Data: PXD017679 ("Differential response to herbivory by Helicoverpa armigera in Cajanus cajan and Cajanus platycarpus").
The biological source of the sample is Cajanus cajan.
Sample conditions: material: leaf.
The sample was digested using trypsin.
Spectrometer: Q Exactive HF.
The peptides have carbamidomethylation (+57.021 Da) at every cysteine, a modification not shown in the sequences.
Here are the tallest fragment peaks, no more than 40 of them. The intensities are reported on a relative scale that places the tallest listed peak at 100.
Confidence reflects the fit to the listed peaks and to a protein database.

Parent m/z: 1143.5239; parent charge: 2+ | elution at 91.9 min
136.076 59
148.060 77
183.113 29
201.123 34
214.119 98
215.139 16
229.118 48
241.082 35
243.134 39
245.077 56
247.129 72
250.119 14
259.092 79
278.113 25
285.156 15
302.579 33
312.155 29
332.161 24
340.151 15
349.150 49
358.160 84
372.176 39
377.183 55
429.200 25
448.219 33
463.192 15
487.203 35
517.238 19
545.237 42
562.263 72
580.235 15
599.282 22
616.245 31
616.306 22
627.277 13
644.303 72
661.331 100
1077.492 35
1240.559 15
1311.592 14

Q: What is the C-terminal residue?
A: That is glutamate (E).

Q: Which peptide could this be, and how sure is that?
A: {"VNYANVSTNNYALDEIEEVE": "almost certain, 99%"}

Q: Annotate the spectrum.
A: {"661.331": "b6", "214.119": "b2", "358.160": "y3-H2O", "259.092": "int EE", "148.060": "y1", "644.303": "b6-NH3", "562.263": "b5", "247.129": "y2", "136.076": "imm Y", "245.077": "int DE", "377.183": "b3", "349.150": "int NYA", "229.118": "y2-H2O", "545.237": "b5-NH3", "372.176": "int EIE", "243.134": "int EI", "1077.492": "b10", "487.203": "y4-H2O", "241.082": "int EE-H2O", "448.219": "b4", "278.113": "int NY", "429.200": "int ALDE", "215.139": "int EI-CO", "1240.559": "b11", "285.156": "int ANV", "463.192": "int NYAN", "1311.592": "b12", "250.119": "int NY-CO"}